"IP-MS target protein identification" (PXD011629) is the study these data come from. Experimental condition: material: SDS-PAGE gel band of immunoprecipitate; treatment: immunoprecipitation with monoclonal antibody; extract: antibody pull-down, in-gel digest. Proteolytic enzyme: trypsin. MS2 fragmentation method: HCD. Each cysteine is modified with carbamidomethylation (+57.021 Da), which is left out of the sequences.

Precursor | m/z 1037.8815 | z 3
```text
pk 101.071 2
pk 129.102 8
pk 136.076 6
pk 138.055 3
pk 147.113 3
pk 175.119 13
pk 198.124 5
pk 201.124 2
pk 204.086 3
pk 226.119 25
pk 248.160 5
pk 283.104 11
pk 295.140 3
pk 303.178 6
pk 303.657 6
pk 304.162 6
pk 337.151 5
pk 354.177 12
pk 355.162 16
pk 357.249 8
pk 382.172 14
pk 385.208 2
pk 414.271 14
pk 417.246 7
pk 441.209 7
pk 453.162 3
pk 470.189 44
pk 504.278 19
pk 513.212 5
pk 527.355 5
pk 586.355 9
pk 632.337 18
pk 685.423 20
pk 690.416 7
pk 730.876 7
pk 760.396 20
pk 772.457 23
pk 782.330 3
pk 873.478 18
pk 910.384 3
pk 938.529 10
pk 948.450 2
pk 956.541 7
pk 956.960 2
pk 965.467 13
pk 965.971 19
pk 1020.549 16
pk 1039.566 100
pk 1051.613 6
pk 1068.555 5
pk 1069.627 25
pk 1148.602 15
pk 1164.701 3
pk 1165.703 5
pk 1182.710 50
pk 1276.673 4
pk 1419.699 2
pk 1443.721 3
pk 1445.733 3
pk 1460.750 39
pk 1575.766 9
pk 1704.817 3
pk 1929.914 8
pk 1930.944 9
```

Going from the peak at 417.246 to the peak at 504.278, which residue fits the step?
Gap of 87.032 observed, consistent with residue mass 87.032 for serine (S).

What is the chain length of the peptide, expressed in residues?
Number of residues: 28.

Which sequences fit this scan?
KLVSSAVSPSIIPQEDPSQQFLQQSLER (confidence 0.99)

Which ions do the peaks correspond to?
[(101.071, "imm(Q)"), (175.119, "y1"), (198.124, "int. PQ-CO"), (201.124, "int. SI"), (226.119, "int. PQ"), (304.162, "y2"), (337.151, "int. PQE-H2O"), (355.162, "int. PQE"), (385.208, "int. SPSI"), (417.246, "y3"), (441.209, "int. PSQQ"), (470.189, "int. PQED"), (504.278, "y4"), (586.355, "b6"), (632.337, "y5"), (685.423, "b7"), (730.876, "y12++"), (760.396, "y6"), (772.457, "b8"), (873.478, "y7"), (938.529, "b10-H2O"), (956.541, "b10"), (956.960, "y16-NH3++"), (965.467, "y16++"), (965.971, "y16++ M+1"), (1020.549, "y8"), (1051.613, "b11-H2O"), (1069.627, "b11"), (1148.602, "y9"), (1164.701, "b12-H2O"), (1182.710, "b12"), (1276.673, "y10"), (1443.721, "y12-NH3"), (1460.750, "y12"), (1575.766, "y13"), (1704.817, "y14"), (1929.914, "y16")]

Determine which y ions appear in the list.
y1, y2, y3, y4, y5, y6, y7, y8, y9, y10, y12, y13, y14 and y16.